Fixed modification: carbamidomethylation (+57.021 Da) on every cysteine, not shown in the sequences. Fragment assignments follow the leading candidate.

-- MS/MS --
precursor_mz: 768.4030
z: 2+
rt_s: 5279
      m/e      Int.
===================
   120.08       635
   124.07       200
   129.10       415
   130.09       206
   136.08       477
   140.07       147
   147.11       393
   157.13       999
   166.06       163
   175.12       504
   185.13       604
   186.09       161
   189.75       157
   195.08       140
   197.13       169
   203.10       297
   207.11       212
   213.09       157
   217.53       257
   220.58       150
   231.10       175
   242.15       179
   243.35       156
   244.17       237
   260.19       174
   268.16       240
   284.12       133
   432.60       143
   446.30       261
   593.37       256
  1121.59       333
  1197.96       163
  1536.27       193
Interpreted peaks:
y1	147.11
y2	260.19
y4	446.30
y5	593.37
y10	1121.59
b2	185.13
y1-H2O	129.10
y1-NH3	130.09
b3-H2O	268.16
a2	157.13
int GQ	186.09
int TE-CO	203.10
int TE-H2O	213.09
int TE	231.10
immonium F	120.08
Candidate: ALTEGQDVEFSVIK (highly likely)
Modified residues: none; Calculated mass: 1534.7879 Da; Bonds covered: 6 of 13; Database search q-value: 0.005; From protein: Cold shock protein (PMI0720, B4ET32); Order not shown by the fragments: A1-L2, T3-E4, G5-E9, S11-V12

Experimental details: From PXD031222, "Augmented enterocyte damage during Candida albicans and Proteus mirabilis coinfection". Species listed for the study: Candida albicans and Proteus mirabilis HI4320. Recorded for this sample: strain: HI4320; medium: KBM cell culture medium; treatment: none (unconditioned medium); time: 5 h. The digestion used trypsin. Spectra from Q Exactive HF.